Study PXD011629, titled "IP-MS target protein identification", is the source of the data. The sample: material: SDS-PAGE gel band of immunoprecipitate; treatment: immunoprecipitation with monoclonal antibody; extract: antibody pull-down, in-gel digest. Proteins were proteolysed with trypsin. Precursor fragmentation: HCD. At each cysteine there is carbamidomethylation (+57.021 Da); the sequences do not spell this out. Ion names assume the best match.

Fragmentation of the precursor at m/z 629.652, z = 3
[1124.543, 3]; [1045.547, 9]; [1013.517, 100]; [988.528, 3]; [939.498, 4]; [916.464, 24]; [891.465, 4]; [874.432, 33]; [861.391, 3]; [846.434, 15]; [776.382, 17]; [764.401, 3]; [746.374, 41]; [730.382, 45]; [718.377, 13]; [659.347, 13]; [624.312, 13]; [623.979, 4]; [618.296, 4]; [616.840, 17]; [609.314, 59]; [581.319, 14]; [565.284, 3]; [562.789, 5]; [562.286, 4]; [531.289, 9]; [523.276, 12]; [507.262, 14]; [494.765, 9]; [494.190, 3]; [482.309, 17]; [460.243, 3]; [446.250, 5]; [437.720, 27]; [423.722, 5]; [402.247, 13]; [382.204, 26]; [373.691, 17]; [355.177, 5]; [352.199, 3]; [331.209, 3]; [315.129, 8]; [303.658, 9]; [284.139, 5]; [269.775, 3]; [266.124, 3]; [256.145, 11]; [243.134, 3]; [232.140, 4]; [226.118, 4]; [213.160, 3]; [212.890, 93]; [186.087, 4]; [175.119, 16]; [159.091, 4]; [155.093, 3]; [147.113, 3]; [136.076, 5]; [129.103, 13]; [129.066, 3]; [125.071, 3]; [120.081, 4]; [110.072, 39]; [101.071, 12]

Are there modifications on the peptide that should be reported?
No modifications to list.

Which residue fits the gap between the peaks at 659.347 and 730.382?
The match is alanine (A): gap 71.035, residue mass 71.037.

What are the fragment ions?
mz,ion
175.119,y(1) +R
232.140,y(2) +G
331.209,y(3) +V
402.247,y(4) +A
531.289,y(5) +E
659.347,y(6) +Q
730.382,y(7) +A
916.464,y(8) +W
1013.517,y(9) +P
507.262,y(9)^2
446.250,b(4)
609.314,b(5) +Y
746.374,b(6) +H
373.691,b(6)^2
874.432,b(7) +Q
437.720,b(7)^2
1124.543,y(10)-17
562.286,y(10)-18^2
581.319,a(5)
718.377,a(6)
846.434,a(7)
623.979,prec-17^3
226.118,QP internal
256.145,PW-28 internal
266.124,HQ internal
284.139,PW internal
355.177,PWA internal
101.071,imm Q
110.072,imm H
120.081,imm F
136.076,imm Y
159.091,imm W
562.789,y(10)-18^2 iso1

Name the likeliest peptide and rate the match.
RAAFYHQPWAQEAVGR, 99%

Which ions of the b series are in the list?
b4, b5, b6 and b7.

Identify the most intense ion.
m/z 1013.517 represents y(9), namely the last 9 residues (PWAQEAVGR), charge 1+.

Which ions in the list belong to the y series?
y1, y2, y3, y4, y5, y6, y7, y8 and y9.

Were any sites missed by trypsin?
Cleavage did not occur after R1; the total is 1.